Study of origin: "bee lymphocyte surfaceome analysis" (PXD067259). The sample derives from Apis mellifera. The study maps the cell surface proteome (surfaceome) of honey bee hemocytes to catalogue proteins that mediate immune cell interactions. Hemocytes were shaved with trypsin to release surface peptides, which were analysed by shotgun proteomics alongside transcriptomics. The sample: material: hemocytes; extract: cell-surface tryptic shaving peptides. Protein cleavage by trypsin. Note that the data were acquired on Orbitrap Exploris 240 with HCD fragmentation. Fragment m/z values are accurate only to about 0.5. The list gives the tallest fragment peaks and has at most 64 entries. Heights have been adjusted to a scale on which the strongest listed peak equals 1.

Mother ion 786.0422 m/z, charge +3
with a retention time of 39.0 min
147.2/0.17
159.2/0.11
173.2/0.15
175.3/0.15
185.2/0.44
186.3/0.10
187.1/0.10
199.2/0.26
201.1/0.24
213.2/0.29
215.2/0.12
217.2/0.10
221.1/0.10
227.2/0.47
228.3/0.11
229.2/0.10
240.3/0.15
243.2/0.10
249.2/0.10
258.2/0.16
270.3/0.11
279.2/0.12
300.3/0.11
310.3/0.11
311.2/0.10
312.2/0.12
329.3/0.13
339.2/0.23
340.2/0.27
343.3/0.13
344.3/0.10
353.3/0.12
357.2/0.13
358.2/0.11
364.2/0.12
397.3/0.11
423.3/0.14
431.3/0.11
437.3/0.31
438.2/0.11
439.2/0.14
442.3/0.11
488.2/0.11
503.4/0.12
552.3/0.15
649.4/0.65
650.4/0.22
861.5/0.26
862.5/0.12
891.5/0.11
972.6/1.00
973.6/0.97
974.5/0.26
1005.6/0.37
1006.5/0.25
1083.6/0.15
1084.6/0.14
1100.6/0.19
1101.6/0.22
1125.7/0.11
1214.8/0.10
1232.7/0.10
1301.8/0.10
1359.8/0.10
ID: WIHPEIDNPEYTPDPELYK (high, 99%)
Modifications: none | Calculated monoisotopic mass: 2355.1059 Da | Precursor error: -0.5 ppm | From protein: Calreticulin (409165, A0A7M7GLV6) | Precursor neutral mass: 2355.105 Da | Termini: one end was not made by the enzyme | Order not shown by the fragments: W1-I2, P4-D7, P9-E10, Y11-T12, P13-D14
What each peak is:
y1+: 147.2
immonium W: 159.2
b2+: 300.3
y2+: 310.3
y3+: 423.3
y7++: 431.3
b3+: 437.3
b3+ isotope: 438.2
b8++: 503.4
y4+: 552.3
y5+: 649.4
y5+ isotope: 650.4
y7+: 861.5
y7+ isotope: 862.5
b7+: 891.5
b8+: 1005.6
b8+ isotope: 1006.5
y9+: 1125.7